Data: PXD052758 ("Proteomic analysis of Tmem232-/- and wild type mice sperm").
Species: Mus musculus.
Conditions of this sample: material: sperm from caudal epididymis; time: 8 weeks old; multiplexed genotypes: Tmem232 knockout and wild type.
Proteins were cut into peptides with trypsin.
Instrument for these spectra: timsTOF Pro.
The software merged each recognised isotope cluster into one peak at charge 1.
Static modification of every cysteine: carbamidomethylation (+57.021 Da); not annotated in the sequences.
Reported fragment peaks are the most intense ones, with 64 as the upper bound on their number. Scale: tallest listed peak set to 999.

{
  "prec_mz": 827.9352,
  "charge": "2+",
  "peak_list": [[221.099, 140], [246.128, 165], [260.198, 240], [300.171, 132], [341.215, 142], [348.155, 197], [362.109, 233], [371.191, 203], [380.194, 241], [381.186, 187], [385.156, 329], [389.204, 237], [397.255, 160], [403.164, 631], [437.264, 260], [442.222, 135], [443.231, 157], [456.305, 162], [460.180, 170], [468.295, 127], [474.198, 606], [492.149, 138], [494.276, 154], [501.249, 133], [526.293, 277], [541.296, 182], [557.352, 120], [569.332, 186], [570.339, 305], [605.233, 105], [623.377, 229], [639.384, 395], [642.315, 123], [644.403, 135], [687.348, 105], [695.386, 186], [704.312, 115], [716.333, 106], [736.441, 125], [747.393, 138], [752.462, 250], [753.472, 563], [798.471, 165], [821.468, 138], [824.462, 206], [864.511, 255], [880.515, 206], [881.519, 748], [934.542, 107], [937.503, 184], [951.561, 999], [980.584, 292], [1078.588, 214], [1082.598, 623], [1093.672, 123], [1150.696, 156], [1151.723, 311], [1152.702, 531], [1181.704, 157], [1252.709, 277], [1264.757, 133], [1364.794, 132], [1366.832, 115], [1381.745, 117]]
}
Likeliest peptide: LCEAVMAQILEHLK
Reliability: 0.99
Formula: C72H123N19O21S2
Calculated mass: 1653.8582 Da
Mass error: -1.4 ppm
Share of listed intensity explained: 38%
Bonds covered: 11 of 13
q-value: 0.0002
From protein: VPS35 endosomal protein-sorting factor-like (Vps35l, Q8BWQ6)
Stretches of unproven order: L1-C2, L13-K14
Annotated peaks: {"246.128": "a2", "260.198": "y2", "380.194": "int. LEH", "385.156": "b3-H2O", "397.255": "y3", "403.164": "b3", "474.198": "b4", "526.293": "y4", "639.384": "y5", "704.312": "b6", "752.462": "y6", "880.515": "y7", "934.542": "y8-NH3", "951.561": "y8", "1082.598": "y9", "1252.709": "y11", "1381.745": "y12"}